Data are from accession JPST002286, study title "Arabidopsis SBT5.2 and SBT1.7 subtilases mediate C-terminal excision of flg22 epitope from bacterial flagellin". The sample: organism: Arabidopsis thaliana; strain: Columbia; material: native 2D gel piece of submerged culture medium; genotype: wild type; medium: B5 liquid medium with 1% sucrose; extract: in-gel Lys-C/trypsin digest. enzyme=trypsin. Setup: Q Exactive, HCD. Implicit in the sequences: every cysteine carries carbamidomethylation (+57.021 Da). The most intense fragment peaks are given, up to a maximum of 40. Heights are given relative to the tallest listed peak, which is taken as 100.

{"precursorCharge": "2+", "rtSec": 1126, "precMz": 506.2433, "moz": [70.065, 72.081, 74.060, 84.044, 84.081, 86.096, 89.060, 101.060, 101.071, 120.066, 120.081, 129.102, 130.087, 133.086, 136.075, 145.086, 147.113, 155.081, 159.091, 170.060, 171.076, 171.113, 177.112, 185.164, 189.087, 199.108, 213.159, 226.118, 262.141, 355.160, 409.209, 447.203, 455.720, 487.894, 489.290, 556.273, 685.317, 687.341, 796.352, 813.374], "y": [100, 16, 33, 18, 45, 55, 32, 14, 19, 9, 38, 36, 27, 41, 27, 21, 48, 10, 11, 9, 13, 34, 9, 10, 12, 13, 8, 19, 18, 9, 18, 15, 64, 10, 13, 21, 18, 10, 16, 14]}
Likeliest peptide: TPQEFFDK (confidence 99%)
PTMs: none
Formula: C47H66N10O15
Monoisotopic mass: 1010.4709 Da
Identified fragments: 70.07 = immonium P; 455.72 = y7++; 147.11 = y1+; 84.08 = immonium K-NH3; 120.08 = immonium F; 129.10 = y1-H2O+; 171.11 = a2+; 74.06 = a1+; 130.09 = y1-NH3+; 556.27 = y4+; 101.07 = immonium Q; 226.12 = PQ internal; 84.04 = immonium E-H2O; 262.14 = y2+; 409.21 = y3+; 685.32 = y5+; 796.35 = y6-NH3+; 447.20 = y7-NH3++; 813.37 = y6+; 199.11 = b2+; 355.16 = PQE internal